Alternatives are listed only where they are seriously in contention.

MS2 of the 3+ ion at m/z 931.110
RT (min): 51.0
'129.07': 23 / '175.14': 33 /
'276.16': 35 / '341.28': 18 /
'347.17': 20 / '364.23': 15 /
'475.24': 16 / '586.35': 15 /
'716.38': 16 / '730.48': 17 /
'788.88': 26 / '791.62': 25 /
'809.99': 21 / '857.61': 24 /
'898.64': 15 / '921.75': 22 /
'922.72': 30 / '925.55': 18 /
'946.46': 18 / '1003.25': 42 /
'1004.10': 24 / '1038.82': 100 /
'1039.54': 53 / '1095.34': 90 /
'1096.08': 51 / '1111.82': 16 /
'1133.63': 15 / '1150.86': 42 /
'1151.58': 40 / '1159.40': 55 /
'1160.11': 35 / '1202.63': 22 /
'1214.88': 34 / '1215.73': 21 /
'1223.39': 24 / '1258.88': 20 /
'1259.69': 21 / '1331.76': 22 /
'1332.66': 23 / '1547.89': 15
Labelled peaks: 175.14 -> y1, 276.16 -> b3, 347.17 -> b4, 475.24 -> b5, 586.35 -> b6-NH3, 716.38 -> b7, 730.48 -> y6, 791.62 -> y13 2+, 809.99 -> y20-H2O 3+, 921.75 -> y15 2+, 925.55 -> prec-H2O 3+, 946.46 -> y8, 1003.25 -> y16 2+, 1038.82 -> y17 2+, 1095.34 -> y18 2+, 1159.40 -> y19 2+, 1202.63 -> y10, 1223.39 -> y20 2+, 1258.88 -> y21 2+, 1331.76 -> y11, 1332.66 -> y11 isotope
Likeliest peptide: SGMAQQIAYEMHLEQQSEGELQKR (confident)
Mods: none; Formula: C116H187N35O41S2; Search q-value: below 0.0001; Organism: Mus musculus; Observed mass: 2790.308 Da; Stretches of unproven order: S1-M3, E10-M11, H12-L13, S17-E18, G19-K23

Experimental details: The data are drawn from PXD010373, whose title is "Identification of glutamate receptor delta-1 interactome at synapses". Taxonomy: Mus musculus. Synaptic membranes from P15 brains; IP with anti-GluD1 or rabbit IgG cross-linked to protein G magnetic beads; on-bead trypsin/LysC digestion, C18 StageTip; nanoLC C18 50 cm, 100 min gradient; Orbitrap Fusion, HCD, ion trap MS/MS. Experimental condition: strain: Swiss; material: brain synaptic membrane fraction; time: postnatal day 15; extract: immunoprecipitation, on-bead tryptic digest. The digest was prepared with trypsin. For these measurements the instrument was Orbitrap Fusion Lumos and fragmentation was done by HCD. The fragment scans are low resolution (about ±0.5 m/z).